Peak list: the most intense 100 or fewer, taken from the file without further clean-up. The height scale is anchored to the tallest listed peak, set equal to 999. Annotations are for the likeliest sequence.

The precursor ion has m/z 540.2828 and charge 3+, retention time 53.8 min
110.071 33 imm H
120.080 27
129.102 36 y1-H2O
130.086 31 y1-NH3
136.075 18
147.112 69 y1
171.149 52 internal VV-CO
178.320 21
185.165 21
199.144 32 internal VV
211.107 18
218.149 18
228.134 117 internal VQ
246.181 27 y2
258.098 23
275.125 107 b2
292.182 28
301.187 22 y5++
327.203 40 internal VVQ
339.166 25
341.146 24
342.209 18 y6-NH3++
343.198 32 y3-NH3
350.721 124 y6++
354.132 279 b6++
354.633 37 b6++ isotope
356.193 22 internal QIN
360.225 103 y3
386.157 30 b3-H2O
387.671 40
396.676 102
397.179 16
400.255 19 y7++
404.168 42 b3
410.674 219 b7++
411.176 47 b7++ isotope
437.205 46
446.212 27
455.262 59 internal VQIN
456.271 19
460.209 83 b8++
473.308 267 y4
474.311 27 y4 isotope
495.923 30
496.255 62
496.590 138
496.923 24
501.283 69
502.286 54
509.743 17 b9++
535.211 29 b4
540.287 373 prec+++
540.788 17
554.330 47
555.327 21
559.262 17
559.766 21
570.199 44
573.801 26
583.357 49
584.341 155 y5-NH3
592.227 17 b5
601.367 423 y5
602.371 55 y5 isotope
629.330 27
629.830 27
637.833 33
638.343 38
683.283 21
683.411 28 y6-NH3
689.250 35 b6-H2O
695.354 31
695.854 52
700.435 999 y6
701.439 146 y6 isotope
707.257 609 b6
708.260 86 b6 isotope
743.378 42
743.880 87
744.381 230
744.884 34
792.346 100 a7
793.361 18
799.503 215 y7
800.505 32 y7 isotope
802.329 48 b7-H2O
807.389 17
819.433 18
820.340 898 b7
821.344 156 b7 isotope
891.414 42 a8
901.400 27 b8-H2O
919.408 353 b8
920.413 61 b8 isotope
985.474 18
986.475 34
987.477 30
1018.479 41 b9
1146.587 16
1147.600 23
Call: HHEMGDLVVQINVK, 0.99
Modifications: none
Elemental formula: C70H115N21O21S
Calculated monoisotopic mass: 1617.8297 Da
Error: -1.9 ppm
Intensity explained: 79%
Cleavages seen: 12 of 13

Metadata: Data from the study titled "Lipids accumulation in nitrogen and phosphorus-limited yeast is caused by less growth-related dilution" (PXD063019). The study's record names Yarrowia lipolytica and Rhodotorula toruloides. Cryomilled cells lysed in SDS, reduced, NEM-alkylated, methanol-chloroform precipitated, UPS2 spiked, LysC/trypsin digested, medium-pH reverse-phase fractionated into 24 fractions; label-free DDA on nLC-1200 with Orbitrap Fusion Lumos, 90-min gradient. The sample: strain: IFO0880; material: cells; method: label-free data-dependent acquisition, Orbitrap Fusion Lumos. Digestion of the proteins employed trypsin. Fragmentation | HCD.